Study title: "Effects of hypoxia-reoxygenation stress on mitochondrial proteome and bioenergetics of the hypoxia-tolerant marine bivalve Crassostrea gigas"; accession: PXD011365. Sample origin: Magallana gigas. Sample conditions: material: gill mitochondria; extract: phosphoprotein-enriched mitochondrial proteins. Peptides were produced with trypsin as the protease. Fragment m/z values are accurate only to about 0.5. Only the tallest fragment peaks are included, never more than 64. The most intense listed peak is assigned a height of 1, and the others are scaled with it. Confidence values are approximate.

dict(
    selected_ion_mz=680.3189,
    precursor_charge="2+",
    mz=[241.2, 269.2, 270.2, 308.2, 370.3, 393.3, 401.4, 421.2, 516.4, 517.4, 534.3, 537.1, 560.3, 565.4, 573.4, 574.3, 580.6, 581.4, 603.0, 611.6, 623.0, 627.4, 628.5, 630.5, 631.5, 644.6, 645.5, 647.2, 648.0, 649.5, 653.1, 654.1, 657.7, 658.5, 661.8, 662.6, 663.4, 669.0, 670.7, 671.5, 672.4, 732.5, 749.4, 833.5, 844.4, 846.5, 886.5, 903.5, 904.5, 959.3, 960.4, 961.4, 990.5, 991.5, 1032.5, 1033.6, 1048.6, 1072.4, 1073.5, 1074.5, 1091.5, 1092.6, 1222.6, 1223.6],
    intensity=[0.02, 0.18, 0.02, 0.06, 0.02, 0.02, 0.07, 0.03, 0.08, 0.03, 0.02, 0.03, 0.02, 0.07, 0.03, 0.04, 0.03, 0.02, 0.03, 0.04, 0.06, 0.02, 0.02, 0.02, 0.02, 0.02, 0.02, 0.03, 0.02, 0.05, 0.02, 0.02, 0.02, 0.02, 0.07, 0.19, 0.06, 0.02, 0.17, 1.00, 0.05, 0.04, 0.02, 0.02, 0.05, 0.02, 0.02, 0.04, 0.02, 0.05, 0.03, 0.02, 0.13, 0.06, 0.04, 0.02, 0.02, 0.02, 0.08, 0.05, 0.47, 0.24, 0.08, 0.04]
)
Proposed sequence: HMTSGNTDDILR [99%]
Formula: C54H90N18O21S
Precursor mass error: -1.2 ppm
Measured neutral mass: 1358.623 Da
Stretches of unproven order: T7-D8, L11-R12
Ion assignments: y3 at 401.4 | y4 at 516.4 | y6 at 732.5 | y7 at 846.5 | y8 at 903.5 | y9 at 990.5 | y10 at 1091.5 | y11 at 1222.6 | b2 at 269.2 | b3 at 370.3 | b8 at 844.4 | b9 at 959.3 | b10 at 1072.4 | y8-NH3 at 886.5 | y10-H2O at 1073.5 | precursor-H2O++ at 671.5 | y4 isotope at 517.4 | y8 isotope at 904.5 | b9 isotope at 960.4 | y9 isotope at 991.5 | y10 isotope at 1092.6 | y11 isotope at 1223.6